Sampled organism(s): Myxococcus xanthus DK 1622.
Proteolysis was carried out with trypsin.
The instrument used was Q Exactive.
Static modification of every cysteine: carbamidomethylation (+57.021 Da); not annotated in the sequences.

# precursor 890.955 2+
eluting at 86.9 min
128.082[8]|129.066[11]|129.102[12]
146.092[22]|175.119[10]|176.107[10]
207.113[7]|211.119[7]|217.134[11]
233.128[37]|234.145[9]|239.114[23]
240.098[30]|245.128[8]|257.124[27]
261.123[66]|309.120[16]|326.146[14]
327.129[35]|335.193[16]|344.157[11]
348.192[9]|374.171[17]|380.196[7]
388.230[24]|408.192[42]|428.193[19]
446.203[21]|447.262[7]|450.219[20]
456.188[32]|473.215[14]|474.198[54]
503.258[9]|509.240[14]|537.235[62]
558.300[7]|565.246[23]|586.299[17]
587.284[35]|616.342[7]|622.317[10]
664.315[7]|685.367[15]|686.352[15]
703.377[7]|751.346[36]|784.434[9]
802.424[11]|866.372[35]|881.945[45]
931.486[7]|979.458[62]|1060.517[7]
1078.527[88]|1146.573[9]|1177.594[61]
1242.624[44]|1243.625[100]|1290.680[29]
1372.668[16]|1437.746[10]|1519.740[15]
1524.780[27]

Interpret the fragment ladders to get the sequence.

The precursor, m/z 890.955 with charge state 2+, has neutral mass 1779.895 Da.

From the C-terminus, the y series, with water plus one proton (19.018) as its origin:
y2 234.145: +215.127 = a gap consistent with K + S
y3 335.193: +101.048 = T
y4 450.219: +115.026 = D
y5 565.246: +115.027 = D
y6 664.315: +99.069 = V
y7 751.346: +87.031 = S
y8 866.372: +115.026 = D
y9 979.458: +113.086 = L/I
y10 1078.527: +99.069 = V
y11 1177.594: +99.067 = V
y12 1290.680: +113.086 = L/I
y13 1437.746: +147.066 = F
y14 1524.780: +87.034 = S
Step from the final y ion to the whole peptide (MH+): 256.12 = a gap consistent with Q + Q

b series | from N-terminus | start H+ (1.007):
b2 257.124: +256.117 = a gap consistent with Q + Q
b3 344.157: +87.033 = S
b? 703.377: +359.220 = unidentified residues

Partial sequence: <gap 256.117>SFLVVLDSVDDT<gap 215.127>. Read L as L or I.

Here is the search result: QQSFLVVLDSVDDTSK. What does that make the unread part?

256.117 Da is QQ, whose residues add up to 256.117.
215.127 Da is SK, whose residues add up to 215.127.
The peptide's calculated mass is 1779.889 Da.

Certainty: high
Peak identities: y1-18 (129.102), y2 (234.145), b2-18 (239.114), b2-17 (240.098), b2 (257.124), b3-18 (326.146), b3-17 (327.129), y3 (335.193), b3 (344.157), int SFL (348.192), int SFLV (447.262), y4 (450.219), b4-18 (473.215), b4-17 (474.198), y5 (565.246), b5-18 (586.299), b5-17 (587.284), y6 (664.315), b6-18 (685.367), b6-17 (686.352), b6 (703.377), y7 (751.346), b7-18 (784.434), y8 (866.372), prec-18^2 (881.945), y9 (979.458), y10-18 (1060.517), y10 (1078.527), y11 (1177.594), y12 (1290.680), y13 (1437.746), y14 (1524.780)